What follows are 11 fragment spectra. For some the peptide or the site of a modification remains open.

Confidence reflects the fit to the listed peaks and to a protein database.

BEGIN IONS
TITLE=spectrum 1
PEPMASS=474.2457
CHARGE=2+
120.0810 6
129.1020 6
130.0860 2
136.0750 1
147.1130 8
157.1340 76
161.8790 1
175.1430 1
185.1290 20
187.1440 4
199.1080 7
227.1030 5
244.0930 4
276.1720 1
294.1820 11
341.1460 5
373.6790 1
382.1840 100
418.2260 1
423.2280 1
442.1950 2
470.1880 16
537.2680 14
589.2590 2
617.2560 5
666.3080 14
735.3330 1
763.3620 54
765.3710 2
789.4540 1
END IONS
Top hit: ALPENEFK
Reliability: confident
Could also be: none
Intensity explained: 95%
Identified fragments:
147.11 y1
294.18 y2
423.23 y3
537.27 y4
666.31 y5
763.36 y6
382.18 y6(2+)
185.13 b2
129.10 y1-H2O
130.09 y1-NH3
276.17 y2-H2O
157.13 a2
199.11 internal PE-CO
227.10 internal PE
244.09 internal EN
341.15 internal PEN
470.19 internal PENE
617.26 internal PENEF
120.08 imm F

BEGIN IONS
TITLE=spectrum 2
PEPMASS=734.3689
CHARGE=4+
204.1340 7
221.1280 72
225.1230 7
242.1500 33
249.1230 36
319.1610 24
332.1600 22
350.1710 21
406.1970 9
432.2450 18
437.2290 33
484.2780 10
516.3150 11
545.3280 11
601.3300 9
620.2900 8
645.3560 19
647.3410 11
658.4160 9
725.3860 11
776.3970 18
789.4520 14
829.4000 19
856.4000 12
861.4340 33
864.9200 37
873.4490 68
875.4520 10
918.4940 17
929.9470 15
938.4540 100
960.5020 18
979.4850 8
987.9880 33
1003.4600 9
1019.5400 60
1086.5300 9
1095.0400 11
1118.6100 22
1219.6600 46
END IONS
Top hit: LQLEYVDVVFANRPDSNTPMEEIVR
Reliability: confident
Could also be: none
Intensity explained: 54%
Identified fragments:
516.32 y4
645.36 y5
776.40 y6
873.45 y7
437.23 y7(2+)
829.40 y14(2+)
864.92 y15(2+)
938.45 y16(2+)
987.99 y17(2+)
1095.04 y19(2+)
242.15 b2
484.28 b4
647.34 b5
861.43 b7
960.50 b8
856.40 y15-NH3(2+)
929.95 y16-NH3(2+)
1086.53 y19-NH3(2+)
225.12 b2-NH3
406.20 internal LEY

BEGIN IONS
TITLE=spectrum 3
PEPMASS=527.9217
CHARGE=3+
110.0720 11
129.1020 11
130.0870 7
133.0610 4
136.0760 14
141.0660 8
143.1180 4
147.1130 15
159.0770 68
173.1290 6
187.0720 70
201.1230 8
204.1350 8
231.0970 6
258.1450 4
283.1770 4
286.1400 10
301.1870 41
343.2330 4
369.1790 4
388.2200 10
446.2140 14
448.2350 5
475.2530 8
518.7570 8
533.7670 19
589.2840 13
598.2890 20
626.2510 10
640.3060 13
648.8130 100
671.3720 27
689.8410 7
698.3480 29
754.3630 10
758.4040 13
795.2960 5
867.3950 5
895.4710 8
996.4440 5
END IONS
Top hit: DAVTEGNHSPVSSPGK
Reliability: confident
Could also be: none
Intensity explained: 86%
Identified fragments:
147.11 y1
204.14 y2
301.19 y3
388.22 y4
475.25 y5
671.37 y7
758.40 y8
895.47 y9
448.24 y9(2+)
533.77 y11(2+)
598.29 y12(2+)
648.81 y13(2+)
698.35 y14(2+)
187.07 b2
286.14 b3
129.10 y1-H2O
130.09 y1-NH3
283.18 y3-H2O
589.28 y12-H2O(2+)
640.31 y13-NH3(2+)
689.84 y14-NH3(2+)
369.18 b4-H2O
159.08 a2
258.15 a3
173.13 internal VT-CO
201.12 internal VT
231.10 internal TE
110.07 imm H

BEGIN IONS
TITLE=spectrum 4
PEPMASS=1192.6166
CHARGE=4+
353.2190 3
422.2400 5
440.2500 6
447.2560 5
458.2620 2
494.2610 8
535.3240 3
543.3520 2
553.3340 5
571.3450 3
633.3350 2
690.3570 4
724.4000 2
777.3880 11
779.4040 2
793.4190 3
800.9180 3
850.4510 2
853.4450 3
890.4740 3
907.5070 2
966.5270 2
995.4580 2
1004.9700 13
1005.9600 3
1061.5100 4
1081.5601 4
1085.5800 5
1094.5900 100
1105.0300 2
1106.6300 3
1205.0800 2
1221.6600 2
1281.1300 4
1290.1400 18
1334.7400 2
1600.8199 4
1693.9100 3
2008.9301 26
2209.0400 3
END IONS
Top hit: unknown

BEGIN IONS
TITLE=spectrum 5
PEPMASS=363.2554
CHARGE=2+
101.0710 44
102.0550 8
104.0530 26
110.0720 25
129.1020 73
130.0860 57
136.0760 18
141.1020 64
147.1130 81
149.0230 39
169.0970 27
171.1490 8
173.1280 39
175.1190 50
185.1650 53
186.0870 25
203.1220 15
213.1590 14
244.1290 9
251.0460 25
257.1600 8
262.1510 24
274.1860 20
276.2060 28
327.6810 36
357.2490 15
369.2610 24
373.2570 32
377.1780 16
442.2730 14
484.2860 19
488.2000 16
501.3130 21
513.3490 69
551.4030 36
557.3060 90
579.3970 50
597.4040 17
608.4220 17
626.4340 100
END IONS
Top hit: unassigned

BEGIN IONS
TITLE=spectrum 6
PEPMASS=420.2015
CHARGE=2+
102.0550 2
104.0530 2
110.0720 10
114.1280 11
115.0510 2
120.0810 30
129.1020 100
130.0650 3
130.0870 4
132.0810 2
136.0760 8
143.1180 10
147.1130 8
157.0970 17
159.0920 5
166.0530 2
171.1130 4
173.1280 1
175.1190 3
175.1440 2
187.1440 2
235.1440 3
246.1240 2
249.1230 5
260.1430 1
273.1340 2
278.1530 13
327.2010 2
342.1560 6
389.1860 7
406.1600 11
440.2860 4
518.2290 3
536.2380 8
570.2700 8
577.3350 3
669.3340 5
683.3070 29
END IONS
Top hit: GVFEEMK
Reliability: likely
Could also be: none
Identified fragments:
147.11 y1
278.15 y2
536.24 y4
683.31 y5
342.16 y5(2+)
157.10 b2
130.09 y1-NH3
260.14 y2-H2O
389.19 y3-H2O
518.23 y4-H2O
129.10 a2
406.16 internal FEE
102.06 imm E
104.05 imm M
120.08 imm F

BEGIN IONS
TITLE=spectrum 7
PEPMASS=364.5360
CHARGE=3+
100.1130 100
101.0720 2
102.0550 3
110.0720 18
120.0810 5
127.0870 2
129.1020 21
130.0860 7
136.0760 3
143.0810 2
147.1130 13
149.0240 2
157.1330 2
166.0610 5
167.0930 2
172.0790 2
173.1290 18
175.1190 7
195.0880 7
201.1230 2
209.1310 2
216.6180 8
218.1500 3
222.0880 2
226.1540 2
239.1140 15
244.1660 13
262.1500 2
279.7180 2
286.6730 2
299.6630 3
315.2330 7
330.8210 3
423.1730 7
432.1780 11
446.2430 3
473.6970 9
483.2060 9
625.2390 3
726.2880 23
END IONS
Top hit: unidentified

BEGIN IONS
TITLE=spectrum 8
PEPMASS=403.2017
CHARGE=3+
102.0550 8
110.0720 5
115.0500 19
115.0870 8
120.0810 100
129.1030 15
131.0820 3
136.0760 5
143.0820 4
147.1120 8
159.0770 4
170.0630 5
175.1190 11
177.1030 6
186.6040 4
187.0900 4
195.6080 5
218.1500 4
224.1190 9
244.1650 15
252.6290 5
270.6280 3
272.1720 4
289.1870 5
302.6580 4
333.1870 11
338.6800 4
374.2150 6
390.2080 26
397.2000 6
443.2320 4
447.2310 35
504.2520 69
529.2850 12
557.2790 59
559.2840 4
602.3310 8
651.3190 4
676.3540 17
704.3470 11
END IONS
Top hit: unassigned

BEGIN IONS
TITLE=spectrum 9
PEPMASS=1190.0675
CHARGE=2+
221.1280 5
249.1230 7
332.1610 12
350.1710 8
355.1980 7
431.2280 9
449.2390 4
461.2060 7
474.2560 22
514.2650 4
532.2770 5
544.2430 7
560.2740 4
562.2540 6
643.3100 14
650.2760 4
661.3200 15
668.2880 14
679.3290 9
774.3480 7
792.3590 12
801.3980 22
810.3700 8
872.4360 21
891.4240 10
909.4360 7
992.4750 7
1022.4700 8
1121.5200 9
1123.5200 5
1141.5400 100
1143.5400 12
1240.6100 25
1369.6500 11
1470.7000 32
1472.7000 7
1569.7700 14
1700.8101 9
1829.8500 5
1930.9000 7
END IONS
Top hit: no reliable match

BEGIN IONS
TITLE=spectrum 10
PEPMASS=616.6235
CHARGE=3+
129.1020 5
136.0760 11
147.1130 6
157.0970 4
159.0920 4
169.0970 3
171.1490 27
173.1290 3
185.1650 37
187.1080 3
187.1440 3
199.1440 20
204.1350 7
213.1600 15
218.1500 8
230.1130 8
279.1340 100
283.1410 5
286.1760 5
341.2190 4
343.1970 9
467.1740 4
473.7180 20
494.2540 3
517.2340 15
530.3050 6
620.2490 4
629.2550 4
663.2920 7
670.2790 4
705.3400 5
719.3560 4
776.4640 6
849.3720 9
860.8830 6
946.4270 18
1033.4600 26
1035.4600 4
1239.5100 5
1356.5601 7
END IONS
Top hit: no reliable match

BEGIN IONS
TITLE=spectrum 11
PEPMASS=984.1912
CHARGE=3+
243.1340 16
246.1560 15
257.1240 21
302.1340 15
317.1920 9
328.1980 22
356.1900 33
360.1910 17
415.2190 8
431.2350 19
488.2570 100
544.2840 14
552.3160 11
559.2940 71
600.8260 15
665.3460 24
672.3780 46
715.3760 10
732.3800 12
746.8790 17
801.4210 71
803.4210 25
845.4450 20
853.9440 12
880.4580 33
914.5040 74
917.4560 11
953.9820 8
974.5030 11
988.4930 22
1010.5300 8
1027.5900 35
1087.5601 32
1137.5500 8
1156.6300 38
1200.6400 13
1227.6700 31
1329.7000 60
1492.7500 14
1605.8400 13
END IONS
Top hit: not identified

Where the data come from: The specimen is from Mus musculus. Enzyme used for proteolysis: trypsin. MS/MS acquired on Q Exactive.